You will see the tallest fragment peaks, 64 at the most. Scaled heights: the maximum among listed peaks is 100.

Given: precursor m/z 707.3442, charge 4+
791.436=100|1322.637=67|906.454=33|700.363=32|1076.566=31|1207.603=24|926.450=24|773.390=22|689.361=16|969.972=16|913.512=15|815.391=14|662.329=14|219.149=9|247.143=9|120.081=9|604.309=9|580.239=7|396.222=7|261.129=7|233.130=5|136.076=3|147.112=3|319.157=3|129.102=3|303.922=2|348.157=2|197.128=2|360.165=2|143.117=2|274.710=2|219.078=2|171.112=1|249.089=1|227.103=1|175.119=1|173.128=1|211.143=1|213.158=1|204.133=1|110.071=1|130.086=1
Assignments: 147.112 is y1, 791.436 is y6, 396.222 is y6(2+), 906.454 is y7, 1076.566 is y9, 1207.603 is y10, 604.309 is y10(2+), 1322.637 is y11, 247.143 is b2, 129.102 is y1-H2O, 130.086 is y1-NH3, 219.149 is a2, 143.117 is int(GI-CO), 171.112 is int(GI), 213.158 is int(LV), 219.078 is int(M(ox)A), 249.089 is int(TM(ox)), 580.239 is int(PYTM(ox)A), 120.081 is immonium F, 136.076 is immonium Y
Peptide: VFFPYTM(ox)AATM(ox)LVDMGIDPYRIDK - 90%
Formula: C129H196N28O37S3; Precursor mass error: -0.0 ppm; Share of listed intensity explained: 63%; Backbone bonds with an ion: 7 of 23; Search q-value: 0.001; From protein: 3-hydroxyacyl-CoA dehydrogenase (PPAR00522_LOCUS4198, A0A7S0UTE4); Location: 500-523; Order not fixed by the main ion series: V1-F2, F3-V13, G16-I17, P19-D23

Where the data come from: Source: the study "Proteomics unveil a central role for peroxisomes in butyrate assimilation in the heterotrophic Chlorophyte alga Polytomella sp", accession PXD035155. The sample comes from Polytomella sp. SAG 198.80. Sample details: strain: SAG 198.80; material: cells; medium: HBP medium with butyrate (1 gC/L); time: exponential growth phase. Protease for the digest: trypsin. Measurements were performed with Q Exactive HF as the instrument.